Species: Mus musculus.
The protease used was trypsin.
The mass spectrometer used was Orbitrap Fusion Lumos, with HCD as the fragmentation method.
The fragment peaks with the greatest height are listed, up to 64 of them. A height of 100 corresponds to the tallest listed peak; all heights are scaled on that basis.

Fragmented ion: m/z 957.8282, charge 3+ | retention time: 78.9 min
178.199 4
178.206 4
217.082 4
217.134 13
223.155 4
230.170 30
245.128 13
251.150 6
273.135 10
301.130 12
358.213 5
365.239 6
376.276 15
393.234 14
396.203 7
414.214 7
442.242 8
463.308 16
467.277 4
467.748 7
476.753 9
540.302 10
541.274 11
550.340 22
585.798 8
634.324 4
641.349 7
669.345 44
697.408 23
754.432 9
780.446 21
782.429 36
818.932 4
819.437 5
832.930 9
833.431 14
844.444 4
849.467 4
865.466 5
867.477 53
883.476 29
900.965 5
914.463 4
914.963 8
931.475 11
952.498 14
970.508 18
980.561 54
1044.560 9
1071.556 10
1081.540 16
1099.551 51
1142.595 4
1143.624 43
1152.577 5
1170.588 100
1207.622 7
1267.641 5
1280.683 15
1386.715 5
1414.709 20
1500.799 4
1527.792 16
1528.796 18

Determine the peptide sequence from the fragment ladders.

Precursor neutral mass is 2870.463 Da (m/z 957.8282, charge state 3+).

Here is the y series, read from the C-terminus and starting from water plus a proton (19.018):
y1 376.276: +357.258 = K(+229.16)
y2 463.308: +87.032 = S
y3 550.340: +87.032 = S
y4 697.408: +147.068 = F
y5 844.444: +147.036 = M(+15.99)
y6 931.475: +87.031 = S
y7 1044.560: +113.085 = L/I
y8 1207.622: +163.062 = Y
Delta (MH+ - last y): 1663.85 = unidentified residues

b series (read from the N-terminus; start 1.007, a proton):
b1 393.234: +392.227 = Y with the terminal +229.16
b2 540.302: +147.068 = F
b3 669.345: +129.043 = E
b4 782.429: +113.084 = L/I
b5 883.476: +101.047 = T
b6 970.508: +87.032 = S
b7 1099.551: +129.043 = E
b8 1170.588: +71.037 = A
b9 1267.641: +97.053 = P
b10 1414.709: +147.068 = F
b11 1527.792: +113.083 = L/I

Joining the ladders at b 1527.792 and y 1207.622: 137.06 = H

[+229.1629]-YFEITSEAPFLHYLSM[+15.9949]FSSK[+229.1629], calculated mass 2870.461 Da, is the peptide that was matched. These steps cannot tell L from I.

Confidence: 99%
Fragment ions: 217.082 = SE internal | 217.134 = PF-CO internal | 223.155 = y2-H2O(2+) | 230.170 = tag ion | 245.128 = PF internal | 251.150 = LH internal | 273.135 = HY-CO internal | 301.130 = HY internal | 358.213 = PFL internal | 365.239 = a1 | 376.276 = y1 | 393.234 = b1 | 414.214 = y5-NH3(2+) | 463.308 = y2 | 540.302 = b2 | 550.340 = y3 | 641.349 = a3 | 669.345 = b3 | 697.408 = y4 | 754.432 = a4 | 780.446 = y5-CH4SO | 782.429 = b4 | 832.930 = b12(2+) | 833.431 = b12(2+) iso1 | 844.444 = y5 | 865.466 = b5-H2O | 867.477 = y6-CH4SO | 883.476 = b5 | 914.463 = b13(2+) | 914.963 = b13(2+) iso1 | 931.475 = y6 | 952.498 = b6-H2O | 970.508 = b6 | 980.561 = y7-CH4SO | 1044.560 = y7 | 1071.556 = a7 | 1081.540 = b7-H2O | 1099.551 = b7 | 1142.595 = a8 | 1143.624 = y8-CH4SO | 1152.577 = b8-H2O | 1170.588 = b8 | 1207.622 = y8 | 1267.641 = b9 | 1280.683 = y9-CH4SO | 1386.715 = a10 | 1414.709 = b10 | 1527.792 = b11 | 1528.796 = b11 iso1